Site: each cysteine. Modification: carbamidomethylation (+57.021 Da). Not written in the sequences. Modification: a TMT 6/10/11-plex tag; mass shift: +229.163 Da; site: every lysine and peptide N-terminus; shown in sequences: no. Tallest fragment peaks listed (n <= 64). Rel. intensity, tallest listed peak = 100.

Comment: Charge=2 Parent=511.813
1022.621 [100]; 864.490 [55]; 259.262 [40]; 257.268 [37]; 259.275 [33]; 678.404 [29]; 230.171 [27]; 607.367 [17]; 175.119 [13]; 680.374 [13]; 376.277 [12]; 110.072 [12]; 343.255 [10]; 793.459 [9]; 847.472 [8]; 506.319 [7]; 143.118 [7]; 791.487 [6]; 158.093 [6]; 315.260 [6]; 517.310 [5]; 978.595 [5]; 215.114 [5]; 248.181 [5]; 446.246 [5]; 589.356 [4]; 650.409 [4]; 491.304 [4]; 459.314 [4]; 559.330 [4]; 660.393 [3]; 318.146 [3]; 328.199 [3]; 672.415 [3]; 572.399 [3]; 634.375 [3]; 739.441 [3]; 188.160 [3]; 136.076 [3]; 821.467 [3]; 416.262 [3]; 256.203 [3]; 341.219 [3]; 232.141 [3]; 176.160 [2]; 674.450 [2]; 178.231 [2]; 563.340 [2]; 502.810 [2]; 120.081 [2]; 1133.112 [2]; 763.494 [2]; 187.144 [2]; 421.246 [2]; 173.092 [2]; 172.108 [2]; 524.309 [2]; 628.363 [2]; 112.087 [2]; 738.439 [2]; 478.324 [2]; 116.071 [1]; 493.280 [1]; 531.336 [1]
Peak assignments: 175.119 = y(1) +R, 232.141 = y(2) +G, 416.262 = y(4) +AI, 517.310 = y(5) +T, 680.374 = y(6) +Y, 343.255 = b(1) +L, 506.319 = b(2) +Y, 607.367 = b(3) +T, 678.404 = b(4) +A, 791.487 = b(5) +I, 158.093 = y(1)-NH3, 215.114 = y(2)-NH3, 328.199 = y(3)-NH3, 589.356 = b(3)-H2O, 660.393 = b(4)-H2O, 315.260 = a(1), 478.324 = a(2), 650.409 = a(4), 763.494 = a(5), 502.810 = parent-H2O²⁺, 1022.621 = parent, 112.087 = immonium R-NH3, 136.076 = immonium Y, 230.171 = whole tag
What it could be:
1. LYTAIGR - near certain, 99%
Molecular formula: C44[13C]4H80N11[15N]O12
Share of listed intensity explained: 48%
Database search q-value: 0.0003
Precursor neutral mass: 1021.611 Da

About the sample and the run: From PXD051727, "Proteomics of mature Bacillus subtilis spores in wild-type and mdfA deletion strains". Sample: Bacillus subtilis PY79. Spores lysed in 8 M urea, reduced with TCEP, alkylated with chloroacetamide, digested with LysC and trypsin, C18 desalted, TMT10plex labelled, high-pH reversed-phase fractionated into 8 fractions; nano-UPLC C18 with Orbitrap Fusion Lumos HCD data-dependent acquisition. Protein cleavage by trypsin.